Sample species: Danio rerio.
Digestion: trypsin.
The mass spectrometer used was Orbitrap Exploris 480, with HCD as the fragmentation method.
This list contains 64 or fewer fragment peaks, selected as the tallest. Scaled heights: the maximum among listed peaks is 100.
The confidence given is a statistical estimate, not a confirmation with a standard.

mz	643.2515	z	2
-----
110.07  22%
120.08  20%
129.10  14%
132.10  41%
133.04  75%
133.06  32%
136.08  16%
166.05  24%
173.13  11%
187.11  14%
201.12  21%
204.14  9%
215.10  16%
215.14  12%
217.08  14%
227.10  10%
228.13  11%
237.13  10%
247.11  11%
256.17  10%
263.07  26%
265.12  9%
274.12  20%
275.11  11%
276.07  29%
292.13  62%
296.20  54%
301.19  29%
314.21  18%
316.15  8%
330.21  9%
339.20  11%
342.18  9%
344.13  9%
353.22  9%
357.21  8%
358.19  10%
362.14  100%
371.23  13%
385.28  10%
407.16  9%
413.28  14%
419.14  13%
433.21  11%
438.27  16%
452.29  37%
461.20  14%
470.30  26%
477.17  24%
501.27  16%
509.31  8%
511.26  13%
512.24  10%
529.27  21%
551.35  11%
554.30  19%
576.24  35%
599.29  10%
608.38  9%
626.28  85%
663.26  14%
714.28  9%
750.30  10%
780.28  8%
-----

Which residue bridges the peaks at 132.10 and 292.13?
Here the gap is 160.03, a match for cysteine (C) with carbamidomethylation with its residue mass of 160.03.

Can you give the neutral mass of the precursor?
That works out to 1284.488 Da: (m/z − 1.00728) × 2.

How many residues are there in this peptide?
Number of residues: 11.

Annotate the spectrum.
  132.10 y1
  133.04 imm(C(cam))
  187.11 a2
  215.10 b2
  274.12 y2-H2O
  292.13 y2
  344.13 b3-H2O
  362.14 b3
  407.16 y3
  419.14 DSSE internal
  433.21 a4
  461.20 b4
  477.17 DM(ox)VD internal
  512.24 b5-CH4SO
  576.24 b5
  663.26 b6
  750.30 b7

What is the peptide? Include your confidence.
VDM(ox)VDSSEDC(cam)L
Chance of being right: 99%

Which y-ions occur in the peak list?
y1, y2 and y3.